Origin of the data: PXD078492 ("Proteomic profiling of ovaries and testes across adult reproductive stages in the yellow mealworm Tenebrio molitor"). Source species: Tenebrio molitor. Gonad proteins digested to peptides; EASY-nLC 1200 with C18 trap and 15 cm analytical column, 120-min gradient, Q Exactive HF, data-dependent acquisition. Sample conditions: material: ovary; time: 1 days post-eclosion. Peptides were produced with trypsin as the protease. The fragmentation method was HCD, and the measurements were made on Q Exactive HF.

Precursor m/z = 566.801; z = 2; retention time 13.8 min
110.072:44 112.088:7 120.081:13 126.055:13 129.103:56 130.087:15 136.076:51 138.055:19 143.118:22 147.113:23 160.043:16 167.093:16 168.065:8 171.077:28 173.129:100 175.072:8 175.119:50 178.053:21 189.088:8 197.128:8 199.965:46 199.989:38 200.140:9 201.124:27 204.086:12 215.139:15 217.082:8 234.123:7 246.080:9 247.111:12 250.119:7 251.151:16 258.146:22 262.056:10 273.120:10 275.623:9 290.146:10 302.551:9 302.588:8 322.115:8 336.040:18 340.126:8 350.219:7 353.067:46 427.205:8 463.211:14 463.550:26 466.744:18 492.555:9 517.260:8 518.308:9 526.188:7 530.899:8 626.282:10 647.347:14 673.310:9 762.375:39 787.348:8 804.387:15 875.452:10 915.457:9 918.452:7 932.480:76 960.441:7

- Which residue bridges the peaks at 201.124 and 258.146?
  It works out to 57.022, which fits glycine (G) (residue mass 57.021).

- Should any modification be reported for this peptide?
  No reportable modification.

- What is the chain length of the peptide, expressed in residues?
  The peptide has 10 residues.

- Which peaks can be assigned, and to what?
  147.113 -> y1+, 518.308 -> y4+, 647.347 -> y5+, 762.375 -> y6+, 875.452 -> y7+, 932.480 -> y8+, 466.744 -> y8++, 201.124 -> b2+, 258.146 -> b3+, 129.103 -> y1-H2O+, 130.087 -> y1-NH3+, 915.457 -> y8-NH3+, 173.129 -> a2+, 112.088 -> imm. R-NH3

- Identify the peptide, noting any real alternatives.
  SIGLDENTRK [very high]

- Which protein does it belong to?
  Uncharacterized protein (GEV33_004655, A0A8J6LMG0), residues 149 to 158.

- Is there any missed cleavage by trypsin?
  1 missed: after R9.